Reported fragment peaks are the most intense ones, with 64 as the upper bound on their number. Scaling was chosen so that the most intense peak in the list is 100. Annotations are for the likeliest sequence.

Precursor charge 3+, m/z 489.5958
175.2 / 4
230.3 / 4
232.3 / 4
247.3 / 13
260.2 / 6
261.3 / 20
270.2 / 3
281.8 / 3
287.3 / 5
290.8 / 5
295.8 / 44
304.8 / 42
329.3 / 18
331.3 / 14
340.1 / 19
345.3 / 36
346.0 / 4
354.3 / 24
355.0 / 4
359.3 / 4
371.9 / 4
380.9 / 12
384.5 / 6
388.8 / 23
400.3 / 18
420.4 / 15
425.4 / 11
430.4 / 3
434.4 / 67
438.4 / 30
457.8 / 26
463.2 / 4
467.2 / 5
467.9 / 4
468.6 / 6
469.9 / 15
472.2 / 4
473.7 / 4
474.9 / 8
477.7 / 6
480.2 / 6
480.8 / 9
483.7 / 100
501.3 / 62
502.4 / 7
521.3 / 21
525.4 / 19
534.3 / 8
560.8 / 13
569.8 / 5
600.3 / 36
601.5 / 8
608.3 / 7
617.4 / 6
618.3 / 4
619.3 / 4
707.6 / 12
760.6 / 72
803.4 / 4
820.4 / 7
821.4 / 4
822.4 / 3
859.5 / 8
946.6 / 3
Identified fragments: y1 (175.2); y2 (232.3); y3 (329.3); y4 (400.3); y5 (501.3); y6 (600.3); y7 (760.6); y7(2+) (380.9); y8 (859.5); y8(2+) (430.4); y9 (946.6); y9(2+) (473.7); b1 (287.3); b2 (384.5); b3 (521.3); b3(2+) (261.3); b4 (608.3); b4(2+) (304.8); b5 (707.6); b5(2+) (354.3); b6(2+) (434.4); b6-H2O(2+) (425.4); b7-H2O(2+) (474.9); b8-H2O(2+) (525.4); b9-H2O(2+) (560.8); y5 iso1 (502.4); y6 iso1 (601.5)
Top candidate: (tmt)-GPHSVC(cam)VTAPGR
Assignment confidence: very high
Modifications: a TMT 6/10/11-plex tag on the N-terminus and carbamidomethylation on C6
Cleavages seen: 11 of 11
Source protein: Nodal modulator 3 (PAPYR_3891, A0ABQ8UQM5)
Position in protein: 594-605
Protein's organism: Paratrimastix pyriformis
Precursor neutral mass: 1465.766 Da
Cleavage: one end was not made by the enzyme

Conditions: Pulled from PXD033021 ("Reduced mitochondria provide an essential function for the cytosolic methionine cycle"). Origin (species): Paratrimastix pyriformis. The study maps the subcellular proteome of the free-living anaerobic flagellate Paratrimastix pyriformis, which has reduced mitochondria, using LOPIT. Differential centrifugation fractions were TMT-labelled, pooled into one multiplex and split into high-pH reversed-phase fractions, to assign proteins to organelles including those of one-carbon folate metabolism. Sample details: material: cells; tmt channels: differential centrifugation subcellular fractions (LOPIT). Protein cleavage by trypsin. Instrument used: Orbitrap Fusion. Fragmentation used: CID. MS2 resolution: low (0.5 m/z tolerance).